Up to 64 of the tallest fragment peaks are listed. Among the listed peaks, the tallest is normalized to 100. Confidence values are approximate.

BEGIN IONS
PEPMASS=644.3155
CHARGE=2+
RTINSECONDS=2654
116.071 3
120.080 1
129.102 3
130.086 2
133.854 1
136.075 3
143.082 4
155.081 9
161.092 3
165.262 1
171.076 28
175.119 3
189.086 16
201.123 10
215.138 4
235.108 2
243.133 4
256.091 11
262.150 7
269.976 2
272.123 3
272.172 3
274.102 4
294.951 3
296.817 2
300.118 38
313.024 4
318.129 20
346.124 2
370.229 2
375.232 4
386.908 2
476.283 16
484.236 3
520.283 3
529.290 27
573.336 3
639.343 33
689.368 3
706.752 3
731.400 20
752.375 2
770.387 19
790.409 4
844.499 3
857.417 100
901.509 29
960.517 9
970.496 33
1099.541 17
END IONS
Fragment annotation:
| m/z | ion |
|---|---|
| 857.417 | y7 |
| 300.118 | b3-H2O |
| 639.343 | y5 |
| 970.496 | y8 |
| 171.076 | b2-H2O |
| 318.129 | b3 |
| 770.387 | y6 |
| 1099.541 | y9 |
| 189.086 | b2 |
| 476.283 | y4 |
| 201.123 | internal IS |
| 262.150 | y2 |
| 215.138 | internal TL |
| 375.232 | y3 |
| 243.133 | internal EI |
| 161.092 | a2 |
| 136.075 | immonium Y |
| 175.119 | y1 |
| 752.375 | y6-H2O |
Plausible peptides:
#1 STEISMYTLSR (prob. 0.99)
Matched intensity: 68%
Bonds covered: 9 of 10
Taxon: Homo sapiens

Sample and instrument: The sample is from Homo sapiens. Acquired with HCD fragmentation.